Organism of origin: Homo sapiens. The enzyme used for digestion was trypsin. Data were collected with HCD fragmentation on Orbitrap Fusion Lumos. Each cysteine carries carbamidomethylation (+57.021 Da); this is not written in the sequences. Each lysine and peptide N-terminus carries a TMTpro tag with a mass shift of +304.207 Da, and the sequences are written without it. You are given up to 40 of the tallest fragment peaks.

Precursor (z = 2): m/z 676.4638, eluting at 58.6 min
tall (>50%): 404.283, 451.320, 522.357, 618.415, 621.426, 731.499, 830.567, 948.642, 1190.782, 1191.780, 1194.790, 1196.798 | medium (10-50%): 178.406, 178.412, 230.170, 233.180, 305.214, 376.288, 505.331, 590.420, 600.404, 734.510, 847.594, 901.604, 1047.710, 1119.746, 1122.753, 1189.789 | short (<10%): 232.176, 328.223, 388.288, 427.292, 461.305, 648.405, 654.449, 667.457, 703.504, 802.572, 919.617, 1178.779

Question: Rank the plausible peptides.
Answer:
1. VTLLVAK: high

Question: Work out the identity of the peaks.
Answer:
- intact tag, 305.214
- internal-TLL, 328.223
- a1, 376.288
- b1, 404.283
- internal-TLLV, 427.292
- y1, 451.320
- b2, 505.331
- y2, 522.357
- a3, 590.420
- b3-H2O, 600.404
- b3, 618.415
- y3, 621.426
- precursor-H2O²⁺, 667.457
- a4, 703.504
- b4, 731.499
- y4, 734.510
- a5, 802.572
- b5, 830.567
- y5, 847.594
- b6, 901.604
- y6, 948.642